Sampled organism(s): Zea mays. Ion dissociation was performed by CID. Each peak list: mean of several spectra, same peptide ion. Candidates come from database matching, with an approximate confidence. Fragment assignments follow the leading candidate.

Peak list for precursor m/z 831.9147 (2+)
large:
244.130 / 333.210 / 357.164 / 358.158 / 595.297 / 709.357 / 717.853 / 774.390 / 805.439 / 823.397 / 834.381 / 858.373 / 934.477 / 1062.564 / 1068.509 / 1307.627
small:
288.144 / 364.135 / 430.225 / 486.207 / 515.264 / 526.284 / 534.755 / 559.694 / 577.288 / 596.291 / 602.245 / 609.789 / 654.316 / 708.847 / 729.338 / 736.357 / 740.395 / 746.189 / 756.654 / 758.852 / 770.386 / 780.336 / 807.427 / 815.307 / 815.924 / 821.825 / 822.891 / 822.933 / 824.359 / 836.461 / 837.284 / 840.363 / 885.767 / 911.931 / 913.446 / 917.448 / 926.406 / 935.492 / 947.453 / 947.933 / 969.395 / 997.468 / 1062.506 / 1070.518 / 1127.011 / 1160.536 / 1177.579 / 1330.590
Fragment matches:
* 333.210 = y3
* 595.297 = y5
* 805.439 = y7
* 934.477 = y8
* 1062.564 = y9
* 1177.579 = y10
* 717.853 = y12++
* 774.390 = y13++
* 357.164 = b3
* 486.207 = b4
* 729.338 = b6
* 858.373 = b7
* 1068.509 = b9
* 534.755 = b9++
* 1330.590 = b11
* 758.852 = b13++
* 430.225 = y4-H2O
* 577.288 = y5-H2O
* 917.448 = y8-NH3
* 1160.536 = y10-NH3
* 708.847 = y12-H2O++
* 709.357 = y12-NH3++
* 840.363 = b7-H2O
* 822.891 = prec-H2O++
* 823.397 = prec-NH3++
* 244.130 = int DK
* 596.291 = y5 isotope
* 935.492 = y8 isotope
Call: DLQEDKEPLFDSVK
Assignment confidence: 99%
Modified residues: none | Elemental formula: C73H115N17O27 | Theoretical neutral mass: 1661.8148 Da | Explained intensity: 60% | Cleavages seen: 10 of 13